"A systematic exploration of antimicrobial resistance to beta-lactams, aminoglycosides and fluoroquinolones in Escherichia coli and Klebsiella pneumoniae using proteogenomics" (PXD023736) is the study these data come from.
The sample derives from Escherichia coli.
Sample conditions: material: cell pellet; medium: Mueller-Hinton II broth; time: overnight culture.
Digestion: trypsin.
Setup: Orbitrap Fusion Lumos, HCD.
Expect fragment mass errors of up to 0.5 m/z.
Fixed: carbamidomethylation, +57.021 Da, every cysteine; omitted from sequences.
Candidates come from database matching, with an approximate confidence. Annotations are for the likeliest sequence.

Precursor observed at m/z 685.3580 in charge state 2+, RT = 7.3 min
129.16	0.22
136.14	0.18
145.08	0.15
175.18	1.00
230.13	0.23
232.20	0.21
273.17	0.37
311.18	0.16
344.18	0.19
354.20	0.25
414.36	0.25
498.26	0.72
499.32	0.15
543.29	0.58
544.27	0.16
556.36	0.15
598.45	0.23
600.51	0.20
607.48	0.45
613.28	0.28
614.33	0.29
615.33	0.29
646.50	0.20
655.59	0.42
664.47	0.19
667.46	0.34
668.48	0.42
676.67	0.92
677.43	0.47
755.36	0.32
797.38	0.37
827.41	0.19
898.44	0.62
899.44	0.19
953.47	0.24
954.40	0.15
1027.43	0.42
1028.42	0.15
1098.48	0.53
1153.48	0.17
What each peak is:
- y1+ +R, 175.18
- y4+ +FHR, 615.33
- y6+ +PD, 827.41
- y6++, 414.36
- y8+ +RD, 1098.48
- b5+, 543.29
- b7+ +PD, 755.36
- b10++ or y4-NH3+, 598.45
- precursor-H2O++, 676.67
- b5+ 13C, 544.27
Call: LTGRDPDFHRR
Confidence in the match: strong, 90%
Monoisotopic mass: 1368.7011 Da; Precursor error: +0.3 ppm; Matched intensity: 34%; From protein: Catalase HPII (katE, P21179); Protein's organism: Escherichia coli; Measured neutral mass: 1368.701 Da; Residues the ladder does not order: L1-G3, R4-D5, P6-D7, F8-R10